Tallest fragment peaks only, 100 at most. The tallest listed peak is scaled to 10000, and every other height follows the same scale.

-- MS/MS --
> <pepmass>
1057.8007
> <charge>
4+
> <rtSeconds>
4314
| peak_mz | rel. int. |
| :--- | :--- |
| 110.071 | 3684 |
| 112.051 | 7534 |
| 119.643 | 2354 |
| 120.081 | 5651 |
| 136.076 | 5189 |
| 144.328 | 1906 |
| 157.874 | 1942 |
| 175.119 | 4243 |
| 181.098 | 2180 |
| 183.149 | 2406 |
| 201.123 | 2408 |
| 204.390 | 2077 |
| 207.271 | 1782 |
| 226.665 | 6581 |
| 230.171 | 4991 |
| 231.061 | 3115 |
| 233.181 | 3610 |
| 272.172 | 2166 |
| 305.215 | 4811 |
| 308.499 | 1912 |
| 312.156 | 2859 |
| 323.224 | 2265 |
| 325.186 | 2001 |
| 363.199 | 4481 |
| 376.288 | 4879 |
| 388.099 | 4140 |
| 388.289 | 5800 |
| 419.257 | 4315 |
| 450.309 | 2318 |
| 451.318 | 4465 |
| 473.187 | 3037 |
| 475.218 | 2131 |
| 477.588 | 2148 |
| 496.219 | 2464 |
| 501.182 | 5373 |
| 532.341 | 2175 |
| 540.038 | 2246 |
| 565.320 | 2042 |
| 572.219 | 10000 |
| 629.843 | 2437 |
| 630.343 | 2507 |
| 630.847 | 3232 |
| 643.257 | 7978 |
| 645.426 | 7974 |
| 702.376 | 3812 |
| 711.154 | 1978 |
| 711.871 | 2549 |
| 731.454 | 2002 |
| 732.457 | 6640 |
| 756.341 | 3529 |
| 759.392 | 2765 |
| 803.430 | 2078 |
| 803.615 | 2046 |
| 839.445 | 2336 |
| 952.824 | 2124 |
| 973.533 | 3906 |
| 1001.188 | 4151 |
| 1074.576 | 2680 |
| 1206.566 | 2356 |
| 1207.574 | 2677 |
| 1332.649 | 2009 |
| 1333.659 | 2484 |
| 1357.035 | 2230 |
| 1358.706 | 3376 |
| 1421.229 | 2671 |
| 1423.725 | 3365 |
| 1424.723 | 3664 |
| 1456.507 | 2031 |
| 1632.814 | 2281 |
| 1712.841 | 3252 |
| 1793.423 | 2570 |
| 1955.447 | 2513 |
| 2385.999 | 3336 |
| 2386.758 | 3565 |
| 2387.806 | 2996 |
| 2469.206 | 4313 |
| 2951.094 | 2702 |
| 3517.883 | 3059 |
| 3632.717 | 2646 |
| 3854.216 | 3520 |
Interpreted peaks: 175.119 [y1 +R]; 363.199 [y3 +TS]; 702.376 [y6 +PLE]; 803.430 [y7 +T]; 973.533 [y9 +GL]; 1074.576 [y10 +T]; 1632.814 [y15]; 1001.188 [y23+++]; 419.257 [b1 +(+304.21)-N]; 532.341 [b2 +I]; 645.426 [b3 +I]; 732.457 [b4 +S]; 475.218 [y4-NH3]; 496.219 [internal PPWD]; 120.081 [Imm-F]; 305.215 [intact tag]
Top candidate: (+304.21)-NIISPPWDFREFEVEK(+304.21)QTAEETGLTPLETSR
Confidence: fairly high
Modifications: a TMTpro tag on the N-terminus and a TMTpro tag on K16 | Calculated monoisotopic mass: 4227.1985 Da | Precursor mass error: -5.9 ppm | Intensity explained: 24% | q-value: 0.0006 | Neutral mass: 4227.174 Da | Order not fixed by the main ion series: P5-D8, F9-K16, Q17-E21, G23-L24, P26-E28, T29-S30

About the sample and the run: The sample was taken from Homo sapiens. Experimental condition: strain: LNCaP; material: nuclear lysate. Digested with trypsin. Mass spectrometer: Orbitrap Exploris 480. Fragmentation method: HCD.